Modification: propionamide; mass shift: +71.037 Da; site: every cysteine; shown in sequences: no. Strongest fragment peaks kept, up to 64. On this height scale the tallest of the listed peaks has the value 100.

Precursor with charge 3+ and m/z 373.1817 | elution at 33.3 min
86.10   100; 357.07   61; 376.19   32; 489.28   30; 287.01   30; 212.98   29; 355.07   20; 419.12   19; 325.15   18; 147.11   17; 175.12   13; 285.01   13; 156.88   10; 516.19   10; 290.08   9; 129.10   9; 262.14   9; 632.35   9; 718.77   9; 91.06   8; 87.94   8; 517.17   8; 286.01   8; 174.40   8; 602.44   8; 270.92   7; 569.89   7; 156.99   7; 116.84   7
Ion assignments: y1 = 175.12; y3 = 376.19; y4 = 489.28; b2 = 290.08; b3 = 419.12; immonium L/I = 86.10
Candidate sequences:
#1 CDEPILSNR (99%)
Calculated mass: 1116.5234 Da

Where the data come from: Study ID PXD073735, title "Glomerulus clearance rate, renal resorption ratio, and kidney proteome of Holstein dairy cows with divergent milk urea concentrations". The sample was sourced from Bos taurus. Conditions of this sample: strain: German Holstein; material: kidney cortex and medulla; medium: total mixed ration, 15% crude protein. Cleaved with trypsin. The peptides were measured on Q Exactive HF.